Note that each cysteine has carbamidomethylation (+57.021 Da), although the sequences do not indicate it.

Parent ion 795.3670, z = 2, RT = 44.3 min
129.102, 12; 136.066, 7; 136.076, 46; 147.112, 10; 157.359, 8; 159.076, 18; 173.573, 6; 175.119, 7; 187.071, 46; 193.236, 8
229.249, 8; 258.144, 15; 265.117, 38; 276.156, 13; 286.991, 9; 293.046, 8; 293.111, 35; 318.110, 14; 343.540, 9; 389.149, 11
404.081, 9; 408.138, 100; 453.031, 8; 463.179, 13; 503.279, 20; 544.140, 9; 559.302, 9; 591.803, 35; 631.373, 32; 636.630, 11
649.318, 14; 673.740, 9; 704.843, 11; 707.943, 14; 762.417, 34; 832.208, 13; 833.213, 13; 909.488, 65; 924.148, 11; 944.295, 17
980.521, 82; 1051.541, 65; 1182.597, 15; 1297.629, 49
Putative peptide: YEDMAAFMKGAVEK
Confidence: 99%
Formula: C70H108N16O22S2; Mass error: -4.5 ppm; Intensity explained: 73%; Backbone bonds with an ion: 10 of 13; Protein match: 14-3-3 protein sigma (SFN, P31947); Residues: 19-32; Protein's organism: Homo sapiens; Observed mass: 1588.719 Da; Residues the ladder does not order: Y1-E2, G10-V12
Explained peaks: y1-H2O 129.102; immonium Y 136.076; y1 147.112; y2-H2O 258.144; a2 265.117; y2 276.156; b2 293.111; int. DMA 318.110; int. DMAA 389.149; b3 408.138; y5 503.279; y11^2 591.803; y6 631.373; y12^2 649.318; y13-H2O^2 704.843; y7 762.417; y8 909.488; y9 980.521; y10 1051.541; y11 1182.597; y12 1297.629

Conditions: The sample is from Homo sapiens. Digestion was done with trypsin. Fragmentation was carried out by HCD.